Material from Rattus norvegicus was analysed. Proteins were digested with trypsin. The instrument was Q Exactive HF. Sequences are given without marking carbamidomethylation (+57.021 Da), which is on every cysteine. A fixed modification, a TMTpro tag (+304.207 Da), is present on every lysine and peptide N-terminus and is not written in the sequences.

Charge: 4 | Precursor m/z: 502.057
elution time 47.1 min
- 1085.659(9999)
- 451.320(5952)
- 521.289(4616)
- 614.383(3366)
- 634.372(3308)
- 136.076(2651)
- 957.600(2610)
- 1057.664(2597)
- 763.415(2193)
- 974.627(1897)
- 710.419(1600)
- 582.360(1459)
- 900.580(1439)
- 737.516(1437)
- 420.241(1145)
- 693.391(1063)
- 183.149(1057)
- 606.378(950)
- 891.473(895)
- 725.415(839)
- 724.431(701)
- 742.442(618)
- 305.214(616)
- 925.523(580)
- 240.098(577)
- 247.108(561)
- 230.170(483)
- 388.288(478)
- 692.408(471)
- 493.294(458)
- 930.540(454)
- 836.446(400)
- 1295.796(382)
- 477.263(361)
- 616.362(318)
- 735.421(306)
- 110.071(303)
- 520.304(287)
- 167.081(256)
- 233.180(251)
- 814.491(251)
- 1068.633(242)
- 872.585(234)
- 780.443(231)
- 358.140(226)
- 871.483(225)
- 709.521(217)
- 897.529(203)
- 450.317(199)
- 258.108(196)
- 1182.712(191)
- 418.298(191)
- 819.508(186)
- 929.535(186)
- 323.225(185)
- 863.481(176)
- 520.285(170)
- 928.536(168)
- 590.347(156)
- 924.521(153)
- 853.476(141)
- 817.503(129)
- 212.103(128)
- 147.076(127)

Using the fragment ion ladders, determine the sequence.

Neutral precursor mass: 2004.199 Da, from m/z 502.057 at charge 4+.

y ions, from the C-terminus, starting at water plus a proton (19.018):
y1 451.320: +432.302 = K(+304.21)
y2 582.360: +131.040 = M
y3 710.419: +128.059 = Q
Step from the final y ion to the whole peptide (MH+): 1294.79 = a gap that this step does not resolve

The b ladder begins at 1.007 (a proton) and is read from the N-terminus:
b1 737.516: +736.509 = K(+304.21) with the terminal +304.21
b2 900.580: +163.064 = Y
b3 957.600: +57.020 = G
b4 1085.659: +128.059 = Q
b5 1182.712: +97.053 = P
b6 1295.796: +113.084 = L/I
From: last b ion; to: whole peptide (MH+ - H2O); difference: 691.40 = a gap that this step does not resolve

The peptide assignment is KYGQPIQMK, for which the calculated mass is 2004.201 Da. Caveat: nothing in these steps tells L from I.

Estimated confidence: secure, 99%
Peak assignments:
- immonium Y, 136.076
- tag ion, 305.214
- y1, 451.320
- y2, 582.360
- y3-H2O, 692.408
- y3-NH3, 693.391
- a1, 709.521
- y3, 710.419
- b1, 737.516
- a2, 872.585
- b2, 900.580
- b3, 957.600
- a4, 1057.664
- b4-NH3, 1068.633
- b4, 1085.659
- b5, 1182.712
- b6, 1295.796